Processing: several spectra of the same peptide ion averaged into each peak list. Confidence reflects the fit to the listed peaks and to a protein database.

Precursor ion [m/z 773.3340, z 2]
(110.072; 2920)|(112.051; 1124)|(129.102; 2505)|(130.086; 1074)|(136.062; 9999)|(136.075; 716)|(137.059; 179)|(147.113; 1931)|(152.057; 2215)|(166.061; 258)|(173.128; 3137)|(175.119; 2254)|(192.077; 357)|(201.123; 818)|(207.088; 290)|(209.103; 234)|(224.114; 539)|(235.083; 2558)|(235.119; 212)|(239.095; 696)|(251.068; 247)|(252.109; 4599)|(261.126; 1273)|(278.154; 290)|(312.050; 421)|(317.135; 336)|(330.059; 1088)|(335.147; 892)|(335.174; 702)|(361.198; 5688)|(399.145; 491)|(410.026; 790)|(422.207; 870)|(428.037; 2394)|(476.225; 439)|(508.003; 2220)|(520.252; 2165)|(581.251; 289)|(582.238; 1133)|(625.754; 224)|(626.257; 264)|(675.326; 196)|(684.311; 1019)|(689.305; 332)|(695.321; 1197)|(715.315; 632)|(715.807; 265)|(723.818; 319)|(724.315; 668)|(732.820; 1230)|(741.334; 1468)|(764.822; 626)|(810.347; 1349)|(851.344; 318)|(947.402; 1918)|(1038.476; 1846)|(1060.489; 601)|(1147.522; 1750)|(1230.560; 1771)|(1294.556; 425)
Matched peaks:
147.113 → y1
278.154 → y2
335.174 → y3
422.207 → y4
582.238 → y5
695.321 → y6
810.347 → y7
947.402 → y8
1060.489 → y9
1147.522 → y10
1294.556 → y11
252.109 → b2
399.145 → b3
851.344 → b7
129.102 → y1-H2O
130.086 → y1-NH3
261.126 → y2-NH3
1230.560 → y11-CH4SO
235.083 → b2-NH3
335.147 → b3-CH4SO
581.251 → b5-H2O
625.754 → b11-H2O++
224.114 → a2
741.334 → parent-CH4SO++
764.822 → parent-NH3++
110.072 → immonium H
626.257 → b11-H2O++ isotope
Match: NHM[Oxidation]SLHDLC[Carbamidomethyl]SGMK
Posterior probability: 99%
Other possibilities: none in contention
Chemical formula: C61H100N20O21S3 | Backbone bonds with an ion: 11 of 12 | From protein: Phosphoglucosamine mutase (glmM, P31120) | Organism: Escherichia coli

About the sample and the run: The biological material was derived from Escherichia coli. Peptides were fragmented with HCD.